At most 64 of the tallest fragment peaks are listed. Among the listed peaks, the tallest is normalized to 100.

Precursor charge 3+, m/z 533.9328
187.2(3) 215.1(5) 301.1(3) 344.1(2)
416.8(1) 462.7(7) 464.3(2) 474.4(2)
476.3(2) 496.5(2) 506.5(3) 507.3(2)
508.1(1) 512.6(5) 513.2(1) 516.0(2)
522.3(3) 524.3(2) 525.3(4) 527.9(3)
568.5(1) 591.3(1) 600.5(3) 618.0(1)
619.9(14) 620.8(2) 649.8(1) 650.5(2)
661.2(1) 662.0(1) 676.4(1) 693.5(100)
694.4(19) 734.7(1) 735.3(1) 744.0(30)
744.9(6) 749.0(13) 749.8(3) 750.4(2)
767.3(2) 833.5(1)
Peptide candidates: {"ITFYQDRPDVM[+15.9949]AK": "99%"}
Molecular formula: C71H110N18O22S
Monoisotopic mass: 1598.7763 Da
Mass error: +0.2 ppm
Explained intensity: 59%
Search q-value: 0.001
Residues the ladder does not order: Q5-K13
Fragment assignments: 187.2 a2, 215.1 b2, 525.3 b4, 619.9 y10^2, 693.5 y11^2, 744.0 y12^2

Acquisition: The sample originates from Ceratopteris richardii. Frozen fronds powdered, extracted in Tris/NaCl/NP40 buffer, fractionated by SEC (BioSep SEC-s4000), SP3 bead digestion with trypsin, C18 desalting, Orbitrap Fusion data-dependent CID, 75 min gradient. Proteolysis was carried out with trypsin. Run on Orbitrap Fusion. MS2 resolution: low (0.5 m/z tolerance).